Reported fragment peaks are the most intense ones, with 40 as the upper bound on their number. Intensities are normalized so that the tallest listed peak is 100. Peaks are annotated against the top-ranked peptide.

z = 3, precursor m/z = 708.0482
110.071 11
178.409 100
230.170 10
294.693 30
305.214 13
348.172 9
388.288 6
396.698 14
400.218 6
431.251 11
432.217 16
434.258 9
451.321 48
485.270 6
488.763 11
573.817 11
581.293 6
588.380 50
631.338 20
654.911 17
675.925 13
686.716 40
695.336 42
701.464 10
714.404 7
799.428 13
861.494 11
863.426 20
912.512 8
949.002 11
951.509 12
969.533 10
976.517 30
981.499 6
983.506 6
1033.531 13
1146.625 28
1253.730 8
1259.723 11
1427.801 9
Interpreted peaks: 588.380 -> y2, 451.321 -> y1, 695.336 -> b3, 686.716 -> p-CH4SO+++, 294.693 -> y2++, 976.517 -> b6, 1146.625 -> b8, 631.338 -> b3-CH4SO, 863.426 -> b5, 1033.531 -> b7, 305.214 -> cleaved tag, 799.428 -> b5-CH4SO, 110.071 -> imm H, 861.494 -> y4, 573.817 -> y7++, 488.763 -> y5++, 431.251 -> y4++, 701.464 -> y3, 969.533 -> b7-CH4SO, 434.258 -> b1, 1427.801 -> y10, 912.512 -> b6-CH4SO, 714.404 -> y10++, 581.293 -> b2
Proposed peptide: [TMTpro]-EM[Oxidation]NPALGIDC[Carbamidomethyl]LHK[TMTpro] (prob. 0.99)
Chemical formula: C79[13C]14H154N20[15N]4O27S2; Precursor error: +0.9 ppm; Explained intensity: 65%; Backbone bonds with an ion: 11 of 12; Source protein: T-complex protein 1 subunit epsilon (CCT5, P48643); Position in protein: 484-496; Precursor neutral mass: 2121.123 Da

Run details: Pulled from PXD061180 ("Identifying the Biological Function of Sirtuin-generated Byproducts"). This one is from Homo sapiens. Experimental condition: strain: HCT116; material: cell lysate; extract: soluble fraction after 48-58 °C heat gradient; multiplexed treatments: water control, O-acetyl-ADP-ribose, ADP-ribose, nicotinamide, NAD, AMP (1 mM each). Proteins were subjected to digestion with trypsin. Instrument used: Orbitrap Fusion Lumos. Fragmentation used: HCD.